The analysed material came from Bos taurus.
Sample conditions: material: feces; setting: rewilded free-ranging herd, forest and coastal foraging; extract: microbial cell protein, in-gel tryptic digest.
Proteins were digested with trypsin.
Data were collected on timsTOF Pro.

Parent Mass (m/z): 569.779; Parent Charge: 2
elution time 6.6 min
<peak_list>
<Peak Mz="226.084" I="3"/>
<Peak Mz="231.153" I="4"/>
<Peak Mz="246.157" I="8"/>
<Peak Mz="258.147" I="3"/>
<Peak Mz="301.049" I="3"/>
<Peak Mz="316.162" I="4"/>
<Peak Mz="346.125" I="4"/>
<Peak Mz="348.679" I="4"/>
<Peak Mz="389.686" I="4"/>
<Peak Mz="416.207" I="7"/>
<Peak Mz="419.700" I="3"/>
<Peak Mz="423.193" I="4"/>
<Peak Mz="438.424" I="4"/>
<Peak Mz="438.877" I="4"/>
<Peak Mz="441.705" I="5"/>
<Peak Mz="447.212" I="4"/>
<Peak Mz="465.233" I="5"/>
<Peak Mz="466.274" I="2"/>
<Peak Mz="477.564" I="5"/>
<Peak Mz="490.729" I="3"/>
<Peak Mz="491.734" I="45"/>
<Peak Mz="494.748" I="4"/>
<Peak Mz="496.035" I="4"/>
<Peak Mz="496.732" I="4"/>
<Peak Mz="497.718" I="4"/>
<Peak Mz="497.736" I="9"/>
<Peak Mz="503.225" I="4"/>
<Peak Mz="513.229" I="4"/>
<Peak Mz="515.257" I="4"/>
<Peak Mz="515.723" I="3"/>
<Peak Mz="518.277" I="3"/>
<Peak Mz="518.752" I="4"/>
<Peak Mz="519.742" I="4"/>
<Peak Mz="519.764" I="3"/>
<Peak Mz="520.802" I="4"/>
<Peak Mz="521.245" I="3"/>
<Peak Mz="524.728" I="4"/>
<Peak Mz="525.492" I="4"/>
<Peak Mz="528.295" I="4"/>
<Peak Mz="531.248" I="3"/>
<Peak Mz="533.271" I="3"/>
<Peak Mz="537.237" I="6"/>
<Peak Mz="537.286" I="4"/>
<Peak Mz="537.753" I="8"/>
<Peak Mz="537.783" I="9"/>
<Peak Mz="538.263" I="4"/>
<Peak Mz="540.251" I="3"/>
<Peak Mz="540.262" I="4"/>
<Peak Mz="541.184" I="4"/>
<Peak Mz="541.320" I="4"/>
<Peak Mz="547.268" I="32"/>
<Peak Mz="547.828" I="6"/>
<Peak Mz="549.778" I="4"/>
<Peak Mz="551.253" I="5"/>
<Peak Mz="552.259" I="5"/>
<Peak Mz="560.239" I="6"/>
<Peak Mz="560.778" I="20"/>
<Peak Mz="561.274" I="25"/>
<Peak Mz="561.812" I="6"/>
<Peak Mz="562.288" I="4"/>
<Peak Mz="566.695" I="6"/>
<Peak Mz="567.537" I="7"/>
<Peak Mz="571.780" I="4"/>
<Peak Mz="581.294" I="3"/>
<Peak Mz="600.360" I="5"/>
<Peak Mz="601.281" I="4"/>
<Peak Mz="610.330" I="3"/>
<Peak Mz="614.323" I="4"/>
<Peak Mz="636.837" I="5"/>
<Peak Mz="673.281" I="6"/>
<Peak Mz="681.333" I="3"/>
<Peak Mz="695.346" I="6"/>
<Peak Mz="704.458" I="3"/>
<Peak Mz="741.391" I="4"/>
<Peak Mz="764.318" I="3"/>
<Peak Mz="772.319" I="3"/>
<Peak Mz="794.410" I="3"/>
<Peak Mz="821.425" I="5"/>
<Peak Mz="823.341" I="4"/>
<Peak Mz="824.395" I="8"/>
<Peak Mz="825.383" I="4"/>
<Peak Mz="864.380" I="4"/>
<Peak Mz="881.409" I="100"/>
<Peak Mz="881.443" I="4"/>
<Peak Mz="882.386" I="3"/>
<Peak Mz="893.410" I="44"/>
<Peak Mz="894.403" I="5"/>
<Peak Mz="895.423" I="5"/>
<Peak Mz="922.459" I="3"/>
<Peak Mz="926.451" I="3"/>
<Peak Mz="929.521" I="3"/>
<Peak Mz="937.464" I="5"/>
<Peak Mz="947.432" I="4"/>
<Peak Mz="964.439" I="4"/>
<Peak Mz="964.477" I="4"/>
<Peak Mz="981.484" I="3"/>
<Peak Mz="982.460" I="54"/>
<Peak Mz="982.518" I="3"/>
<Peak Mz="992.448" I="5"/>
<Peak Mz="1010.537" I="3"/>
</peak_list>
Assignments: b2 at 258.147, y3 at 466.274, y8(2+) at 491.734, b5-H2O at 540.251, prec-H2O(2+) at 560.778, prec-NH3(2+) at 561.274, y4 at 581.294, b6 at 673.281, y5 at 695.346, y6 at 824.395, y7-NH3 at 864.380, y7 at 881.409, b8 at 964.439, y8 at 982.460
Peptide call: (+57.02)-VTGENDKYR [more likely than not, 70%]
Observed mass: 1137.543 Da